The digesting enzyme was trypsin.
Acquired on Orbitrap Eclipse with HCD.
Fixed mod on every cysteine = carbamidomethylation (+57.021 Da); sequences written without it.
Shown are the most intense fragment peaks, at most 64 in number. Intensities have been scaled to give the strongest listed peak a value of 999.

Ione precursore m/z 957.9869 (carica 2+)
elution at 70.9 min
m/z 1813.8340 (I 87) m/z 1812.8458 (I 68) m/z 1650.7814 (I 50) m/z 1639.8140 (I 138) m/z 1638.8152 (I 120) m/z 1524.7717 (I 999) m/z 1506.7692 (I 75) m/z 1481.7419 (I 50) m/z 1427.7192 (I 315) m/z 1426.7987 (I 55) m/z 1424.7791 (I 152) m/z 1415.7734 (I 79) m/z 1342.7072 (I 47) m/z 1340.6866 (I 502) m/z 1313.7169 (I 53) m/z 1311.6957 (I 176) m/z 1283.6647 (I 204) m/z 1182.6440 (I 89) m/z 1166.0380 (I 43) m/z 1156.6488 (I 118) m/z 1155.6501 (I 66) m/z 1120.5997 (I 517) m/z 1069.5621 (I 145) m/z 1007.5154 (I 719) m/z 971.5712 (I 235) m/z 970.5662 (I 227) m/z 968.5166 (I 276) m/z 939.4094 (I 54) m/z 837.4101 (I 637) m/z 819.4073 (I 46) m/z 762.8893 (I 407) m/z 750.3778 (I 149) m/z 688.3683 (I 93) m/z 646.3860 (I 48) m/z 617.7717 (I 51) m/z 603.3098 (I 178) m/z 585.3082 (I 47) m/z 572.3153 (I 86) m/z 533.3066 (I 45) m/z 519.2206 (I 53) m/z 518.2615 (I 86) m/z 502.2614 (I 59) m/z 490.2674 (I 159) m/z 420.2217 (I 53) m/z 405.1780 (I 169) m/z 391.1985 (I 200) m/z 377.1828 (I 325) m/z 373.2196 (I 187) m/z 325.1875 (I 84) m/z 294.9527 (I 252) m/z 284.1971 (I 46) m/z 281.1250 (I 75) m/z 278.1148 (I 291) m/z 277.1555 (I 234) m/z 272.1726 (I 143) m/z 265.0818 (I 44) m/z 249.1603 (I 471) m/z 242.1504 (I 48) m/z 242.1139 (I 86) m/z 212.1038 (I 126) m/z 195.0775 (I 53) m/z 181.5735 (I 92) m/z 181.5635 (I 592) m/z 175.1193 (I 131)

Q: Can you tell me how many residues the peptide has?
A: 16 residues long.

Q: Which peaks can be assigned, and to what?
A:
| m/z | ion |
|---|---|
| 175.1193 | y1+ |
| 272.1726 | y2+ |
| 373.2196 | y3+ |
| 502.2614 | y4+ |
| 603.3098 | y5+ |
| 750.3778 | y6+ |
| 837.4101 | y7+ |
| 1007.5154 | y8+ |
| 1120.5997 | y9+ |
| 1283.6647 | y10+ |
| 1340.6866 | y11+ |
| 1427.7192 | y12+ |
| 1524.7717 | y13+ |
| 762.8893 | y13++ |
| 1638.8152 | y14+ |
| 277.1555 | b2+ |
| 391.1985 | b3+ |
| 819.4073 | y7-H2O+ |
| 1506.7692 | y13-H2O+ |
| 249.1603 | a2+ |
| 212.1038 | int NP |
| 242.1139 | int PSG |
| 278.1148 | int YN |
| 284.1971 | int IK(ac) |
| 405.1780 | int PSGY |
| 518.2615 | int PSGYI |
| 688.3683 | int PSGYIK(ac) |
| 1639.8140 | y14+ isotope |

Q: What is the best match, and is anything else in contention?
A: LYNPSGYIK(ac)SFTETPR, high

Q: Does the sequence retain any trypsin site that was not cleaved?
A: No site was missed.

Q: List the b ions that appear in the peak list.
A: b2 and b3.